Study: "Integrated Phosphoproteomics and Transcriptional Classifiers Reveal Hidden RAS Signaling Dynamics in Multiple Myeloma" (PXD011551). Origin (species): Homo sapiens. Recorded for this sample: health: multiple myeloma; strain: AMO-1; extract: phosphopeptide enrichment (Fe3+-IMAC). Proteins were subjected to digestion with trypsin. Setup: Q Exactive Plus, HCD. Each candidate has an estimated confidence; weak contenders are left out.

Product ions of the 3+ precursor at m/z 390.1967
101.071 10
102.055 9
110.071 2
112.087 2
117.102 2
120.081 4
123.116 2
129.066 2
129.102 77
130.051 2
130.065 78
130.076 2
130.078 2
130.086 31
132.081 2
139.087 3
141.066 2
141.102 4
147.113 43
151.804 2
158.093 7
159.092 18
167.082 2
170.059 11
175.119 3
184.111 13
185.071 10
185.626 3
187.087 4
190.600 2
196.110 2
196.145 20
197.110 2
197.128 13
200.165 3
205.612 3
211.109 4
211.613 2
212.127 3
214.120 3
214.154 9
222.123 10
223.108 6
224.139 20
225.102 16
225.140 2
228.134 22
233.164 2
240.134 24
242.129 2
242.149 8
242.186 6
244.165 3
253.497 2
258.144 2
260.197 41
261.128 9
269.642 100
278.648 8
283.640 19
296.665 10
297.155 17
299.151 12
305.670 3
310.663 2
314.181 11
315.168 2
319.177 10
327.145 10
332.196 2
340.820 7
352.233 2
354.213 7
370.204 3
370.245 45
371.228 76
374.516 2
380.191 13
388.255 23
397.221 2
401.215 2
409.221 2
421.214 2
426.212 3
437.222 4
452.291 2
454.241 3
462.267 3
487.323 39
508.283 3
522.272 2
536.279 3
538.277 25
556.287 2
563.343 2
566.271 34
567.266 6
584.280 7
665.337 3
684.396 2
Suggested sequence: EKGT[Phospho]WVQLK, 0.99
Modifications: phosphorylation on T4; Intensity explained: 42%; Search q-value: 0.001; Source protein: Large ribosomal subunit protein eL21 (RPL21, P46778); Position in protein: 121-129; Species: Homo sapiens
Explained peaks:
147.113 → y1
260.197 → y2
388.255 → y3
487.323 → y4
244.165 → y4++
258.144 → b2
315.168 → b3
129.102 → y1-H2O
130.086 → y1-NH3
242.186 → y2-H2O
370.245 → y3-H2O
371.228 → y3-NH3
240.134 → b2-H2O
297.155 → b3-H2O
584.280 → b5-H3PO4
102.055 → a1
101.071 → imm. Q
159.092 → imm. W